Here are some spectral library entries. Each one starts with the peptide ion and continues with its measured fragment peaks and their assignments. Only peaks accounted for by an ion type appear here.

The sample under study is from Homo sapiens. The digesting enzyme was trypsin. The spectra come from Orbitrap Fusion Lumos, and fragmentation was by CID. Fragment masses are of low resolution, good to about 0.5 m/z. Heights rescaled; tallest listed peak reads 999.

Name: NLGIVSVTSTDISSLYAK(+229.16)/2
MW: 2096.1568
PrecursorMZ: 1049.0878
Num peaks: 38
376.27 192 y1
398.30 70 b4
447.39 306 y2
566.35 103 b6-H2O
610.42 450 y3
648.43 89 y10-H2O++
665.51 131 b7-H2O
723.55 172 y4
766.44 53 b8-H2O
767.40 99 b8-NH3
784.55 104 b8
810.56 401 y5
853.51 76 b9-H2O
871.58 54 b9
897.59 724 y6
898.58 82 y6 isotope
954.59 99 b10-H2O
1010.65 283 y7
1011.55 53 y7 isotope
1087.63 136 b11
1125.70 408 y8
1182.77 119 b12-H2O
1200.80 196 b12
1226.74 409 y9
1269.74 63 b13-H2O
1287.74 171 b13
1313.80 574 y10
1396.85 74 y11-H2O
1414.84 999 y11
1469.83 155 b15-H2O
1487.83 168 b15
1513.90 192 y12
1600.97 573 y13
1632.94 65 b16-H2O
1650.95 225 b16
1700.01 249 y14
1703.97 73 b17-H2O
1721.94 280 b17
P(correct): 99%

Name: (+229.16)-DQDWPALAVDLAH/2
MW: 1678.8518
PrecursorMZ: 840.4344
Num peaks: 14
554.40 145 y5
588.32 999 b3
589.36 496 b3 isotope
625.42 205 y6
738.41 115 y7
774.46 660 b4
906.55 188 y9
942.54 356 b6
1055.60 327 b7
1092.66 325 y10
1126.70 229 b8
1225.69 182 b9
1340.65 206 b10
1436.82 255 b11-NH3
P(correct): 99%